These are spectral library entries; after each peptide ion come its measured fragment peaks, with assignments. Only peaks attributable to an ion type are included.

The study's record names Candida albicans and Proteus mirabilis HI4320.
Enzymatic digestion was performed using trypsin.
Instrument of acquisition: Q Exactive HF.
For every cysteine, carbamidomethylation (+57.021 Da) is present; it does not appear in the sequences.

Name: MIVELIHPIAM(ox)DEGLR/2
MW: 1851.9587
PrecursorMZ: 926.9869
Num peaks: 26
158.093 4 y1-NH3
175.119 16 y1
185.164 3 internal IV-CO
213.160 6 internal IV
217.137 61 a2
229.119 26 internal VE
235.121 7 internal HP
243.134 10 internal EL
245.132 59 b2
251.150 8 internal IH
342.202 40 internal IVE
344.201 28 b3
345.228 19 y3
445.249 11 a4
455.288 15 internal IVEL
473.243 58 b4
474.265 48 y4
558.330 16 a5
586.327 31 b5
589.298 6 y5
699.410 5 b6
836.467 9 b7
953.503 100 y9-CH4SO
1017.500 31 y9
1090.559 37 y10-CH4SO
1154.562 12 y10
Est. probability: 98%

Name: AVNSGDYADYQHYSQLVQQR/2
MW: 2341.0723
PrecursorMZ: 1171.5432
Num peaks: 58
136.076 36 immonium Y
143.118 38 a2
158.092 7 y1-NH3
171.113 30 b2
174.088 7 internal NS-CO
175.119 45 y1
184.072 5 internal NS-H2O
202.082 23 internal NS
214.118 8 internal VN
228.134 26 internal VQ
235.108 5 internal YA
251.103 9 internal YS
259.104 6 internal NSG
260.087 13 internal SGD
279.098 6 internal DY
285.155 23 b3
286.152 13 y2-NH3
292.129 9 internal YQ
301.130 7 internal HY
303.178 25 y2
329.183 5 internal SQL
336.119 5 internal GDY
350.135 19 internal DYA
372.188 8 b4
374.131 40 internal NSGD
407.159 7 internal DYQ
413.225 6 y3-H2O
414.211 14 y3-NH3
429.191 7 internal YQH
431.236 66 y3
516.222 6 internal QHYS
526.221 6 b6-H2O
527.211 7 b6-NH3
530.305 44 y4
544.233 17 b6
643.389 37 y5
690.278 8 b7-NH3
754.423 6 y6-NH3
761.307 7 b8-NH3
771.447 23 y6
841.456 6 y7-NH3
858.480 100 y7
876.341 6 b9-NH3
893.356 8 b9
1004.515 6 y8-NH3
1021.544 91 y8
1141.569 8 y9-NH3
1158.602 90 y9
1269.637 10 y10-NH3
1286.662 36 y10
1321.544 8 b12
1432.693 5 y11-NH3
1449.726 37 y11
1484.599 5 b13
1564.756 25 y12
1635.782 24 y13
1798.864 10 y14
1970.882 7 y16
Est. probability: 99%